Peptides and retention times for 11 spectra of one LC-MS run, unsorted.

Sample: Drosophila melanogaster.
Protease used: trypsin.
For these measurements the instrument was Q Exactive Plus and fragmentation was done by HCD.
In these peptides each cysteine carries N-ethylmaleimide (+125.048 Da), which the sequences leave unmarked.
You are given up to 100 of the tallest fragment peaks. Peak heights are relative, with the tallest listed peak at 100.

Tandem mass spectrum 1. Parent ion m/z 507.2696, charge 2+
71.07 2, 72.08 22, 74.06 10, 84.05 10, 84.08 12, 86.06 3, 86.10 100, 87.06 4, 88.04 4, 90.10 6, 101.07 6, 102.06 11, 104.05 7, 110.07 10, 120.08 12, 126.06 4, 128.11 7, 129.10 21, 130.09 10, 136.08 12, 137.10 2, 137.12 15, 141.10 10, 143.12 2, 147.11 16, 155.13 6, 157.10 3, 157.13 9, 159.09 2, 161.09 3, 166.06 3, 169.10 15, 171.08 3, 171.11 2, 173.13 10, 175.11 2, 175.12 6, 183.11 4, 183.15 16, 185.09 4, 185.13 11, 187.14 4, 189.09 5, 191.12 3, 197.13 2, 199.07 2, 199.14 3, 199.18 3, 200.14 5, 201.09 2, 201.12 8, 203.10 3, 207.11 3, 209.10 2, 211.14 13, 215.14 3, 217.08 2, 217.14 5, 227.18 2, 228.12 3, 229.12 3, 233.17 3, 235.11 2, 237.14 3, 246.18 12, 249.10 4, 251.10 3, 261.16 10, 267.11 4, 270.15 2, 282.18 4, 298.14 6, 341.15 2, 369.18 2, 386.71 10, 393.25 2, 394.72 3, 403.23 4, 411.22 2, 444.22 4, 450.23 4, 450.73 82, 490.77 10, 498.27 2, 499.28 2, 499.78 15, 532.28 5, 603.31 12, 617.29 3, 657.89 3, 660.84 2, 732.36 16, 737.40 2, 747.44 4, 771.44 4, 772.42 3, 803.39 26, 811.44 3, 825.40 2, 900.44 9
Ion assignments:
y1 +R[+10.0083]: 185.13
y3 +AF: 403.23
y4 +E: 532.28
y5 +A: 603.31
y6 +E: 732.36
y7 +A: 803.39
y8 +P: 900.44
y8++: 450.73
b2 +LP: 211.14
b3 +A: 282.18
b4 +E: 411.22
a2: 183.15
precursor-H2O++: 498.27
internal-PAE: 298.14
internal-PAEA: 369.18
imm. E-H2O: 84.05
imm. L/I: 86.10
imm. E: 102.06
imm. F: 120.08
Peptide candidates:
1. LPAEAEAFR[+10.0083] [very strong, 99%]
Elution time: 60.5 minutes

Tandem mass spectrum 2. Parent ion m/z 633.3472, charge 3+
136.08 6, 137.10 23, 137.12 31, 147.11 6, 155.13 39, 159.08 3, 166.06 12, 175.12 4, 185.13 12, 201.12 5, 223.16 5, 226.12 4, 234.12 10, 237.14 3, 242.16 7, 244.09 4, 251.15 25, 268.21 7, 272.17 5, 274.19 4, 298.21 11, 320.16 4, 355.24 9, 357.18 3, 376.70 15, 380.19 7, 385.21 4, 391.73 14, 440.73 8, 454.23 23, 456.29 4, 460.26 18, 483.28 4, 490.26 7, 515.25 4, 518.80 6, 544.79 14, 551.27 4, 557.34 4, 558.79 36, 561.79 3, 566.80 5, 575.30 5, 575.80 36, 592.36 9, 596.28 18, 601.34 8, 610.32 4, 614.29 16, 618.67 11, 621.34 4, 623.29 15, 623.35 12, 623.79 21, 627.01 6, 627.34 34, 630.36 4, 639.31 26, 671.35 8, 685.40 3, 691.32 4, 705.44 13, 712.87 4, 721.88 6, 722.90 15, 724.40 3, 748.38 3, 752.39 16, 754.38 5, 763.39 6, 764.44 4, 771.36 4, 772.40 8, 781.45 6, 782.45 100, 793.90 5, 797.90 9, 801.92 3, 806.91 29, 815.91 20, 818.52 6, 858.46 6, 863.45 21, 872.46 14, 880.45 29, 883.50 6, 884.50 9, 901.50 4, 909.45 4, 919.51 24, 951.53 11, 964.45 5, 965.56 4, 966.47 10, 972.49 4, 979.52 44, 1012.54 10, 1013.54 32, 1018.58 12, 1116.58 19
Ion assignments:
y1 +K[+8.0142]: 155.13
y2 +L: 268.21
y3 +S: 355.24
y4 +T: 456.29
y5 +T: 557.34
y6 +Q: 685.40
y7 +P: 782.45
y7++: 391.73
y8 +H: 919.51
y8++: 460.26
y9 +V: 1018.58
y11++ +LQ: 630.36
y13++ +GQ: 722.90
b4: 454.23
b6 +GQ: 639.31
b6++: 320.16
b7 +L: 752.39
b7++: 376.70
b8 +Q: 880.45
b8++: 440.73
b9 +V: 979.52
b9++: 490.26
b10 +H: 1116.58
b10++: 558.79
b12++ +PQ: 671.35
b13++ +T: 721.88
b14++ +T: 772.40
b15++ +S: 815.91
b16++ +L: 872.46
y1-H2O: 137.12
y7-H2O: 764.44
y8-H2O: 901.50
b13-H2O++: 712.87
b14-H2O++: 763.39
b15-H2O++: 806.91
b16-H2O++: 863.45
a7: 724.40
a9: 951.53
precursor-H2O+++: 627.34
internal-SL: 201.12
internal-PQ: 226.12
internal-VH: 237.14
internal-ADG: 244.09
internal-PQTTS: 515.25
Peptide candidates:
1. R[+10.0083]TADGQLQVHPQTTSLK[+8.0142] [very strong, 99%]
Elution time: 40.5 minutes

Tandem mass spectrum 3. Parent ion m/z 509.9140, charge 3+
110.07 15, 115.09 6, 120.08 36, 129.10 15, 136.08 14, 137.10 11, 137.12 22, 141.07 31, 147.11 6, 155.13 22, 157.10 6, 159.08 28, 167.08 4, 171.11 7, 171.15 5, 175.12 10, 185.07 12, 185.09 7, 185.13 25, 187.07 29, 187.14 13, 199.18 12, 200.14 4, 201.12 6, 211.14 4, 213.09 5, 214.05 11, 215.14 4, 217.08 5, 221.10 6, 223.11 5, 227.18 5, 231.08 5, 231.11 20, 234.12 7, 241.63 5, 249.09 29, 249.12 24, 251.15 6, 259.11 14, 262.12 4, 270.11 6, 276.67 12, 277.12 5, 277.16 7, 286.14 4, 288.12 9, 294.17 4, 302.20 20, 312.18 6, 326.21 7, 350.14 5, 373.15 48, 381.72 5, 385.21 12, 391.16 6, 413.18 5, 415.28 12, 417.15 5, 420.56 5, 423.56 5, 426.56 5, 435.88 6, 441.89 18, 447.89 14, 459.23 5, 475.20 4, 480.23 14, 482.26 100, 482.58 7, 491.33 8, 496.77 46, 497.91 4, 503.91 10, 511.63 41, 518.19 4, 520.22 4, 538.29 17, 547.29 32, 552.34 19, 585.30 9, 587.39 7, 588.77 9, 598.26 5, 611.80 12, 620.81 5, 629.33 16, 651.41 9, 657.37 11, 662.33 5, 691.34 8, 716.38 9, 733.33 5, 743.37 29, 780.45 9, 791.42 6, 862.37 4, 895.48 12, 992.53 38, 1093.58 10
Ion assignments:
y1 +K[+8.0142]: 155.13
y2 +F: 302.20
y3 +L: 415.28
y4 +H: 552.34
y4++: 276.67
y5 +V: 651.41
y5++: 326.21
y6 +E: 780.45
y7 +D: 895.48
y8 +P: 992.53
y8++: 496.77
y9 +T: 1093.58
y9++: 547.29
y10++ +M[+15.9949]: 620.81
y11+++ +T: 447.89
b2 +AD: 187.07
b3 +T: 288.12
y1-H2O: 137.12
y6-H2O++: 381.72
y9-H2O++: 538.29
y10-H2O++: 611.80
y11-H2O++: 662.33
b3-H2O: 270.11
b4-H2O: 417.15
b5-H2O: 518.19
a2: 159.08
precursor-H2O+++: 503.91
internal-TM[+15.9949]T: 350.14
internal-PDEVHL: 691.34
imm. H: 110.07
imm. F: 120.08
Peptide candidates:
1. ADTM[+15.9949]TPDEVHLFK[+8.0142] [very strong, 99%]
Elution time: 69.1 minutes

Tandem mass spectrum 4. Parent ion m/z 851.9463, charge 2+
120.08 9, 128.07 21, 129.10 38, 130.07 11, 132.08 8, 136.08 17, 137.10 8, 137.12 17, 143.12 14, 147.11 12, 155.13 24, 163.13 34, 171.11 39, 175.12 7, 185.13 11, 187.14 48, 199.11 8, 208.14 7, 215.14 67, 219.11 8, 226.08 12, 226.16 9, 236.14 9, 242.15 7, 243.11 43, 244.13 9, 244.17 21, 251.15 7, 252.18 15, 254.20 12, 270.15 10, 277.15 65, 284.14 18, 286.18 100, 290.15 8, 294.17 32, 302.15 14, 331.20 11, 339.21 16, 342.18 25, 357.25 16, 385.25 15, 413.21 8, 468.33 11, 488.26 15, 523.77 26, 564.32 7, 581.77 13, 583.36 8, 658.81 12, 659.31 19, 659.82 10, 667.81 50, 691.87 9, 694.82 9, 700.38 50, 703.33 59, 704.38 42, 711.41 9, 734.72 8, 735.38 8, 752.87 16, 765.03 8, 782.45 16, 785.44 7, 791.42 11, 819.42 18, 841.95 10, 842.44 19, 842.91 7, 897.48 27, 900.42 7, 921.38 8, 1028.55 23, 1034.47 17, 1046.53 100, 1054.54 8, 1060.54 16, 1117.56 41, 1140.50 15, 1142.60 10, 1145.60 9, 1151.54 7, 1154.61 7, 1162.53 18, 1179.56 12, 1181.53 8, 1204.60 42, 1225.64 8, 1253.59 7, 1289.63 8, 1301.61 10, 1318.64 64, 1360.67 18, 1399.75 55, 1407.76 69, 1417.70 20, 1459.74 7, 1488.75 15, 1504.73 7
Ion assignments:
y1 +K[+8.0142]: 155.13
y2 +V: 254.20
y4 +TI: 468.33
y5 +D: 583.36
y6 +Q: 711.41
y7 +A: 782.45
y8 +D: 897.48
y9 +Y: 1060.54
y10 +G: 1117.56
y11 +S: 1204.60
y12 +N: 1318.64
y12++: 659.82
y13 +V: 1417.70
y14 +A: 1488.75
b2 +TL: 215.14
b3 +A: 286.18
b4 +V: 385.25
y1-H2O: 137.12
y12-NH3: 1301.61
a2: 187.14
a4: 357.25
imm. Y: 136.08
Peptide candidates:
1. TLAVNSGYDAQDTIVK[+8.0142] [very strong, 99%]
Elution time: 80.0 minutes

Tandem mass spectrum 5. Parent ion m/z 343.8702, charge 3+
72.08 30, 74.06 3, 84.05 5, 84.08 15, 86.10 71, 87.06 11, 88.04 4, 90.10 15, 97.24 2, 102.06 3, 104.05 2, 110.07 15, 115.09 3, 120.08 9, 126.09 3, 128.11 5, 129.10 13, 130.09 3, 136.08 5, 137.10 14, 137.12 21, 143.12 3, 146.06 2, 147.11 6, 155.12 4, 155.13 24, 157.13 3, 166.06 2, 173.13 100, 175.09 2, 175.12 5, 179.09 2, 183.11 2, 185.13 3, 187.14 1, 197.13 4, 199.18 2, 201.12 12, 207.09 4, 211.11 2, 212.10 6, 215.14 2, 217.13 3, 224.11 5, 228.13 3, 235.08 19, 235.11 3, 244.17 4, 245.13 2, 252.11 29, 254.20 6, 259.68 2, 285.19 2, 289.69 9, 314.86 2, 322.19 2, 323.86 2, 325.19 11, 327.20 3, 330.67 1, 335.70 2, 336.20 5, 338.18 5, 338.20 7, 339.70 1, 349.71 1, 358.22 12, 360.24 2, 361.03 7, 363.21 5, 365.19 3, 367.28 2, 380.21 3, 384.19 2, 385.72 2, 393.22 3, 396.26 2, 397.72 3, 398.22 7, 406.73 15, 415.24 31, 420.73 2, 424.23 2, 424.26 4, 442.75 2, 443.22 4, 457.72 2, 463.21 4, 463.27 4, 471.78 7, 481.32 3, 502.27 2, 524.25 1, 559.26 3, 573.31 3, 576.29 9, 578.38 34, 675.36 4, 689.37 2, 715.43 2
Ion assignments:
y1 +K[+8.0142]: 155.13
y2 +V: 254.20
y3 +I: 367.28
y4 +N: 481.32
y5 +P: 578.38
y5++: 289.69
y6 +H: 715.43
y6++: 358.22
y7++ +N: 415.24
y8++ +L: 471.78
y8+++: 314.86
b2 +SL: 201.12
y1-H2O: 137.12
y6-NH3++: 349.71
y7-NH3++: 406.73
y8-NH3++: 463.27
b2-H2O: 183.11
a2: 173.13
internal-PN: 212.10
internal-NH-CO: 224.11
internal-LN: 228.13
internal-NH: 252.11
internal-PNI: 325.19
internal-LNH: 365.19
internal-PNIV: 424.26
internal-NHPN: 463.21
imm. V: 72.08
imm. L/I: 86.10
imm. N: 87.06
imm. H: 110.07
Peptide candidates:
1. SLNHPNIVK[+8.0142] [very strong, 99%]
Elution time: 28.7 minutes

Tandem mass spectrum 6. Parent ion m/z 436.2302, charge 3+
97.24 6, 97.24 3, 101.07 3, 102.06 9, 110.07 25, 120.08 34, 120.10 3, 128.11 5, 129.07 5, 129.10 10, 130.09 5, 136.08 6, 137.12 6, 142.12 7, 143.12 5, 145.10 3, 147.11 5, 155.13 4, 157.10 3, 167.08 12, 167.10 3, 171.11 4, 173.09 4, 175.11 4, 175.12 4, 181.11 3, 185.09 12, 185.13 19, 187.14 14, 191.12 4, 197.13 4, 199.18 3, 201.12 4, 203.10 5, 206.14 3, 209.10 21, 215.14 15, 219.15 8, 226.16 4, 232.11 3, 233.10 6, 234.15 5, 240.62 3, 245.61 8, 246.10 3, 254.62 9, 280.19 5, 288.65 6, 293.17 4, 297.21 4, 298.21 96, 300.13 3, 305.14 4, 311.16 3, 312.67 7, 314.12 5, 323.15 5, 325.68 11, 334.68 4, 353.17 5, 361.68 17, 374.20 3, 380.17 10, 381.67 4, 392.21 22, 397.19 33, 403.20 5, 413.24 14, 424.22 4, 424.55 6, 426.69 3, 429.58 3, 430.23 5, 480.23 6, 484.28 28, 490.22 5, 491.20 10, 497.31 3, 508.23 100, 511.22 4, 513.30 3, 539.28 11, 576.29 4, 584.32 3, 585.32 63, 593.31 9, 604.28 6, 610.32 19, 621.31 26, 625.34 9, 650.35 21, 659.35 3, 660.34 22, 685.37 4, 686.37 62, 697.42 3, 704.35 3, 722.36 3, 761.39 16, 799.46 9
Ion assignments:
y1 +R[+10.0083]: 185.13
y2 +L: 298.21
y3 +D: 413.24
y4 +A: 484.28
y5 +T: 585.32
y5++: 293.17
y6 +T: 686.37
y7 +I: 799.46
b2 +HA: 209.10
b3 +N: 323.15
b4 +G: 380.17
b5 +Q: 508.23
b5++: 254.62
b6 +I: 621.31
b6++: 311.16
b7 +T: 722.36
b7++: 361.68
y6-H2O++: 334.68
b3-H2O: 305.14
b5-H2O: 490.22
b5-NH3: 491.20
b5-H2O++: 245.61
b5-NH3++: 246.10
b6-NH3: 604.28
b7-H2O: 704.35
b7-NH3++: 353.17
b8-H2O++: 403.20
a2: 181.11
a5: 480.23
a6: 593.31
precursor-H2O+++: 430.23
internal-TA-CO: 145.10
internal-TA: 173.09
internal-TT-CO: 175.11
internal-TT-H2O: 185.09
internal-IT-CO: 187.14
internal-IT-H2O: 197.13
internal-TT: 203.10
internal-IT: 215.14
internal-NGQ: 300.13
imm. Q: 101.07
imm. H: 110.07
Peptide candidates:
1. HANGQITTADLR[+10.0083] [very strong, 99%]
Elution time: 33.5 minutes

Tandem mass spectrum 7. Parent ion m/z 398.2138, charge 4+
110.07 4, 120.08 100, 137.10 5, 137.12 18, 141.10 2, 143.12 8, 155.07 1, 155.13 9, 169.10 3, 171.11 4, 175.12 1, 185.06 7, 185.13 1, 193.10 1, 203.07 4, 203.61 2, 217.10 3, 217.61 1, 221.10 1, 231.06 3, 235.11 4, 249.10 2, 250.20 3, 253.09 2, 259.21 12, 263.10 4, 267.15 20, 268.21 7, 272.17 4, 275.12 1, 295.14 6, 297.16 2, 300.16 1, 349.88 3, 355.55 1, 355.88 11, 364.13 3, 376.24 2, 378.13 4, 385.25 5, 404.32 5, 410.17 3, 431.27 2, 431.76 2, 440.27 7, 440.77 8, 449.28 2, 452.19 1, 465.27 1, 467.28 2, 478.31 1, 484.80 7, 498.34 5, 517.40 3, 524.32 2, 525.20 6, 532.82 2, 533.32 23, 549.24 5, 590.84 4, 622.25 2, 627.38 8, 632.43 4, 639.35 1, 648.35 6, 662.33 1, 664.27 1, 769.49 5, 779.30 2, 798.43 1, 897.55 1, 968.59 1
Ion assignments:
y1 +K[+8.0142]: 155.13
y2 +L: 268.21
y3 +K[+8.0142]: 404.32
y4 +L: 517.40
y4++: 259.21
y5 +D: 632.43
y6 +H: 769.49
y6++: 385.25
y7 +Q: 897.55
y7++: 449.28
y8 +A: 968.59
y8++: 484.80
y9++ +P: 533.32
y9+++: 355.88
y10++ +D: 590.84
y11++ +D: 648.35
b2 +FF: 295.14
b3 +D: 410.17
b4 +D: 525.20
b5 +P: 622.25
y1-H2O: 137.12
y2-H2O: 250.20
y6-H2O++: 376.24
y7-H2O++: 440.27
y7-NH3++: 440.77
y9-H2O++: 524.32
y11-H2O++: 639.35
a2: 267.15
internal-PA-CO: 141.10
internal-PA: 169.10
internal-DD-CO: 203.07
internal-DD: 231.06
internal-FD-CO: 235.11
internal-HD: 253.09
internal-FD: 263.10
internal-PAQ: 297.16
internal-FDD: 378.13
internal-AQHD: 452.19
internal-DLK[+8.0142]L: 478.31
internal-PAQHD: 549.24
internal-PAQHDL: 662.33
imm. H: 110.07
imm. F: 120.08
Peptide candidates:
1. FFDDPAQHDLK[+8.0142]LK[+8.0142] [very strong, 99%]
Elution time: 71.8 minutes

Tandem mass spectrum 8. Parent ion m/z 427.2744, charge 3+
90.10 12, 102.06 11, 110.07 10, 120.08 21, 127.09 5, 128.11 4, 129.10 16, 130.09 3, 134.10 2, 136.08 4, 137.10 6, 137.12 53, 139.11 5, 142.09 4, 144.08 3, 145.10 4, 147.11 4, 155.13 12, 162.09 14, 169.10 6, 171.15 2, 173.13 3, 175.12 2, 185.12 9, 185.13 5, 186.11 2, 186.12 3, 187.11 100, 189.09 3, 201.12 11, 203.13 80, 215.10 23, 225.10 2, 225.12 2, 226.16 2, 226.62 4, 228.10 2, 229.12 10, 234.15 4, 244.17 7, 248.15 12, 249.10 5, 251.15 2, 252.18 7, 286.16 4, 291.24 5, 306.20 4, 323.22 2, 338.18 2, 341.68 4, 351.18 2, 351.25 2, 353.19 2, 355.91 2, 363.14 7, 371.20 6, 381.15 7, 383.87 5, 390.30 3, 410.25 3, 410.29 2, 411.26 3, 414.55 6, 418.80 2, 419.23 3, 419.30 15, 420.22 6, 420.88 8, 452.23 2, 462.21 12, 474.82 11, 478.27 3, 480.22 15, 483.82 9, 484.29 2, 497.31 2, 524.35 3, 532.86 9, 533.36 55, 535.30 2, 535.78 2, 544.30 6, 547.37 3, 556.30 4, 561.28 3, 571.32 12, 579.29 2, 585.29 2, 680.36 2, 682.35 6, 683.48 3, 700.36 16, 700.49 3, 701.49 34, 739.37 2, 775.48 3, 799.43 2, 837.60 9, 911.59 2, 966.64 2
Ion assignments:
y1 +K[+8.0142]: 155.13
y2 +K[+8.0142]: 291.24
y3 +V: 390.30
y6 +PTI: 701.49
y6++: 351.25
y7 +K[+8.0142]: 837.60
y7++: 419.30
y8 +E: 966.64
y8++: 483.82
y9++ +V: 533.36
y9+++: 355.91
b2 +DV: 215.10
y1-H2O: 137.12
y6-H2O: 683.48
y7-H2O++: 410.29
y8-H2O++: 474.82
y9-H2O++: 524.35
a2: 187.11
internal-PTIV: 411.26
internal-PTIVK[+8.0142]: 547.37
imm. E: 102.06
Peptide candidates:
1. DVVEK[+8.0142]PTIVK[+8.0142]K[+8.0142] [very strong, 99%]
Elution time: 30.8 minutes

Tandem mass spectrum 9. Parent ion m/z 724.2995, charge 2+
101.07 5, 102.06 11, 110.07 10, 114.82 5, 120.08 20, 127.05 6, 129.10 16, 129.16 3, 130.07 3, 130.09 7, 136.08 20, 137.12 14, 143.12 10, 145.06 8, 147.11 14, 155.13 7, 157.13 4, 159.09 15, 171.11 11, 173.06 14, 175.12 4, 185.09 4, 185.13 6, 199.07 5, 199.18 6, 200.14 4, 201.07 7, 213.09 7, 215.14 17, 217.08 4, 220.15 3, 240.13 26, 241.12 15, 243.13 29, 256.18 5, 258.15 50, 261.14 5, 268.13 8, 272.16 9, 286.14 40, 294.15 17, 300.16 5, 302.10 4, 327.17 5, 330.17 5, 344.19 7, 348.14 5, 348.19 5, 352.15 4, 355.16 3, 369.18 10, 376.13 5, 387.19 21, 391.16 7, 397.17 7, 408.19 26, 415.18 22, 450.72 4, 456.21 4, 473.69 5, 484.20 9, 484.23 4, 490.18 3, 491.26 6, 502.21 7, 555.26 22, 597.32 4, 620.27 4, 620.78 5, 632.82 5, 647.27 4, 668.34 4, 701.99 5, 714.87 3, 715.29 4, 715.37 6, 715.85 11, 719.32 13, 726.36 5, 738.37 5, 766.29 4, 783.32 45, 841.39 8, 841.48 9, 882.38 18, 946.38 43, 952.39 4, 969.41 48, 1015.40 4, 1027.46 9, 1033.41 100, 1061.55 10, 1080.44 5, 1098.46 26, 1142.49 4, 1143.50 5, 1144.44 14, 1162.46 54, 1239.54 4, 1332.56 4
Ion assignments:
y1 +K: 147.11
y2 +M[+15.9949]: 294.15
y3 +N: 408.19
y4 +F: 555.26
y5 +C: 783.32
y6 +Y: 946.38
y6++: 473.69
y7 +S: 1033.41
y8 +E: 1162.46
y10 +GL: 1332.56
b2 +N[+0.9840]G: 173.06
b3 +L: 286.14
b4 +E: 415.18
b5 +S: 502.21
y1-H2O: 129.10
y1-NH3: 130.09
y3-CH4SO: 344.19
y3-NH3: 391.16
y4-CH4SO: 491.26
y5-CH4SO: 719.32
y5-NH3: 766.29
y6-CH4SO: 882.38
y7-CH4SO: 969.41
y7-H2O: 1015.40
y8-CH4SO: 1098.46
y8-H2O: 1144.44
b3-H2O: 268.13
b4-H2O: 397.17
b5-H2O: 484.20
b6-H2O: 647.27
a2: 145.06
a3: 258.15
a4: 387.19
precursor-H2O++: 715.29
internal-GL-CO: 143.12
internal-GL: 171.11
internal-ES-H2O: 199.07
internal-LE-CO: 215.14
internal-ES: 217.08
internal-LE: 243.13
internal-GLE: 300.16
internal-LES: 330.17
internal-CF-CO: 348.14
internal-CF: 376.13
internal-CFN: 490.18
imm. E: 102.06
imm. F: 120.08
imm. Y: 136.08
Peptide candidates:
1. N[+0.9840]GLESYCFNM[+15.9949]K [very strong, 99%]
Elution time: 106.1 minutes

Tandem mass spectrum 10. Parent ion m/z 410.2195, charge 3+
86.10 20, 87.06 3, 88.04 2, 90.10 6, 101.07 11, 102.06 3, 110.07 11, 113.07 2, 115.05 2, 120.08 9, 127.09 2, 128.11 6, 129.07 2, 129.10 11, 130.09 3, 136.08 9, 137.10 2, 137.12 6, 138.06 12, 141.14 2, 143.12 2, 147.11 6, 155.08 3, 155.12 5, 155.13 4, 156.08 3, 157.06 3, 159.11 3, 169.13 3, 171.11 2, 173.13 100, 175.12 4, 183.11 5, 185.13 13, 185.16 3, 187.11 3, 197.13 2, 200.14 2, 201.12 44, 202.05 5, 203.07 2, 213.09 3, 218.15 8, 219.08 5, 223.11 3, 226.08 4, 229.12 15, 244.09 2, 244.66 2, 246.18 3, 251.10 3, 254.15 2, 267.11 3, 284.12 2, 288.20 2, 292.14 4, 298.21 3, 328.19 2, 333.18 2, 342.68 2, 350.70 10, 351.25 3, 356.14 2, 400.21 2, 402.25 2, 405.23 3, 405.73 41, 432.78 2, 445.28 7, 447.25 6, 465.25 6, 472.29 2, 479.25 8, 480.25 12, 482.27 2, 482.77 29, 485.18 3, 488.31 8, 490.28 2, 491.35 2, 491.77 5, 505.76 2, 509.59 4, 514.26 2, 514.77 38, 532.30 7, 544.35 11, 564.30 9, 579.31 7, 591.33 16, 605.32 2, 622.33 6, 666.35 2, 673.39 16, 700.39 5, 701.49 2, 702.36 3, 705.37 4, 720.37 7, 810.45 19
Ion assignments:
y1 +R[+10.0083]: 185.13
y2 +L: 298.21
y3 +F: 445.28
y4 +V: 544.35
y5 +E: 673.39
y6 +H: 810.45
y6++: 405.73
y7++ +M[+15.9949]: 479.25
y8++ +A: 514.77
y9++ +V: 564.30
b2 +TV: 201.12
y5-H2O++: 328.19
y7-CH4SO++: 447.25
y8-CH4SO++: 482.77
y8-H2O++: 505.76
y9-CH4SO++: 532.30
b2-H2O: 183.11
b3-H2O: 254.15
b7-CH4SO: 720.37
a2: 173.13
internal-VA-CO: 143.12
internal-VA: 171.11
internal-AM[+15.9949]: 219.08
internal-EV: 229.12
internal-HE: 267.11
internal-AM[+15.9949]H: 356.14
internal-AM[+15.9949]HE: 485.18
imm. L/I: 86.10
imm. E: 102.06
imm. H: 110.07
imm. F: 120.08
Peptide candidates:
1. TVAM[+15.9949]HEVFLR[+10.0083] [very strong, 99%]
Elution time: 46.6 minutes

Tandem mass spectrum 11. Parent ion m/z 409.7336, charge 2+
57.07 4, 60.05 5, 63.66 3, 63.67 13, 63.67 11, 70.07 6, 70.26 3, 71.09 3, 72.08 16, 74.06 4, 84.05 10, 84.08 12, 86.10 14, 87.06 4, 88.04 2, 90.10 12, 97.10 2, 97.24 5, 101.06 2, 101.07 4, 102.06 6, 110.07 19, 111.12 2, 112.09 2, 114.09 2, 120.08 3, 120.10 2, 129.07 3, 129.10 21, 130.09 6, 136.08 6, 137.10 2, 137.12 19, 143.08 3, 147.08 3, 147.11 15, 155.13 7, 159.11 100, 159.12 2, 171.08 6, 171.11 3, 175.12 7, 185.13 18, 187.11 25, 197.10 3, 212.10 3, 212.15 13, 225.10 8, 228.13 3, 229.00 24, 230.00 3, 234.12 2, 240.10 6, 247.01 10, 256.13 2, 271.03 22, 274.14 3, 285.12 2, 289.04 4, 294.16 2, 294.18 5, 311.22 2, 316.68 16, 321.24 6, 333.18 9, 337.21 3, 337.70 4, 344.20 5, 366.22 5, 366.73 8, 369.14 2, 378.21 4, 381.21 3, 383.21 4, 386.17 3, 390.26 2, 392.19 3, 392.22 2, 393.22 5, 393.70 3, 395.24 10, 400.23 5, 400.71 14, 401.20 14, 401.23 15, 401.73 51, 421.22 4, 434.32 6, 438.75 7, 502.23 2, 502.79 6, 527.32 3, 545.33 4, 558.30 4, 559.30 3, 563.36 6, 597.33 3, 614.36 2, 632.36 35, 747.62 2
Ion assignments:
y1 +K[+8.0142]: 155.13
y2 +G: 212.15
y3 +V: 311.22
y5 +HP: 545.33
y6 +S: 632.36
y6++: 316.68
y7++ +V: 366.22
b2 +SV: 187.11
b3 +S: 274.14
y1-H2O: 137.12
y4-H2O: 390.26
y6-H2O: 614.36
b3-H2O: 256.13
a1: 60.05
a2: 159.11
internal-VSHP: 421.22
imm. P: 70.07
imm. V: 72.08
imm. H: 110.07
Peptide candidates:
1. SVSHPVGK[+8.0142] [very strong, 99%]
Elution time: 8.5 minutes